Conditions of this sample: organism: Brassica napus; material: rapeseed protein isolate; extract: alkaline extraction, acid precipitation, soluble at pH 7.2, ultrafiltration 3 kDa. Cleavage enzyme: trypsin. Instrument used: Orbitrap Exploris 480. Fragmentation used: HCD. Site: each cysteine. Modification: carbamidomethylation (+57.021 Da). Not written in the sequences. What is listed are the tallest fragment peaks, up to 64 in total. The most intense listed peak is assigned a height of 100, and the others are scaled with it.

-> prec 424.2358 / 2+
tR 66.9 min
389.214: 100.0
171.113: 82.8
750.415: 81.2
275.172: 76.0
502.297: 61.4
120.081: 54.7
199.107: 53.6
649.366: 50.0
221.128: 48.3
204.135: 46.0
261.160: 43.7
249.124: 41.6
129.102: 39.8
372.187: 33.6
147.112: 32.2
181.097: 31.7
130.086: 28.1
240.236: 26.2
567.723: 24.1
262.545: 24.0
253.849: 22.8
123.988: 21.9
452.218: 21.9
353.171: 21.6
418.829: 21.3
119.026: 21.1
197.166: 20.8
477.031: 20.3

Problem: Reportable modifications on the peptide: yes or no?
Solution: None to report.

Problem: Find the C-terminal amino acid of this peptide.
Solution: K = lysine.

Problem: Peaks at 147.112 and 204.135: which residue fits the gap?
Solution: The separation is 57.023, consistent with glycine (G) at residue mass 57.021.

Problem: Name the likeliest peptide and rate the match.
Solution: PTFLNAGK
Est. probability: 0.99

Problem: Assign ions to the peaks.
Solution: 120.08 [Imm-F] | 129.10 [y1-H2O] | 130.09 [y1-NH3] | 147.11 [y1] | 171.11 [a2] | 181.10 [b2-H2O] | 199.11 [b2] | 204.14 [y2] | 221.13 [int TF-CO] | 249.12 [int TF] | 261.16 [int FL] | 275.17 [y3] | 372.19 [y4-NH3] | 389.21 [y4] | 502.30 [y5] | 649.37 [y6] | 750.42 [y7]

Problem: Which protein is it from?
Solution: Cruciferin CRU4 (CRU4, P33522, Brassica napus), residues 80 to 87 (shared; other genes: 5).

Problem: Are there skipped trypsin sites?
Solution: None present.

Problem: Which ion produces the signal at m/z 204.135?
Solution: m/z 204.135 = y2; the last 2 residues (GK), charge 1+.

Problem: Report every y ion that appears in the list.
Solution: y1, y2, y3, y4, y5, y6 and y7.